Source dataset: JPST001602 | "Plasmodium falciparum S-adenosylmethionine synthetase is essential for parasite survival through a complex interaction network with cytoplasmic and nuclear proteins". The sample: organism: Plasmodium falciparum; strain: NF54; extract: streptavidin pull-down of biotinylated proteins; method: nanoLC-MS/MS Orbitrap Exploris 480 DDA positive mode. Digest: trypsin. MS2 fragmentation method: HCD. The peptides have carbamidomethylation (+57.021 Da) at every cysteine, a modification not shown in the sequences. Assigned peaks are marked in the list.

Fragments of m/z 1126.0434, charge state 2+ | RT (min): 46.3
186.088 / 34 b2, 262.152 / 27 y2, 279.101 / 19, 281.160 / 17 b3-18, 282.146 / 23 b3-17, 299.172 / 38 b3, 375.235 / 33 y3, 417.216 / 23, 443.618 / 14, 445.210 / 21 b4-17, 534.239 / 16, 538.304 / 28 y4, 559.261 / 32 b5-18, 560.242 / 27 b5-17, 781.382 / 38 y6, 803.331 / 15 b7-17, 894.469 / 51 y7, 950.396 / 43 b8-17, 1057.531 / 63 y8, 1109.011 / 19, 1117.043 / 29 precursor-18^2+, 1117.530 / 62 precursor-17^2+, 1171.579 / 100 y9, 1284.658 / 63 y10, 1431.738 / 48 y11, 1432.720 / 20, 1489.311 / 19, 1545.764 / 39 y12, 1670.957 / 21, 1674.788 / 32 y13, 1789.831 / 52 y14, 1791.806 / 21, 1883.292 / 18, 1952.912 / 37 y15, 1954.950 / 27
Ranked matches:
1. QGLYDENFLNYLNEYLSR - high, 99%
PTMs: none; Formula: C102H147N25O33; Theoretical neutral mass: 2250.0593 Da; Matched intensity: 81%; Cleavages seen: 14 of 17; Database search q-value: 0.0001; Order not fixed by the main ion series: Q1-G2, N13-E14, S17-R18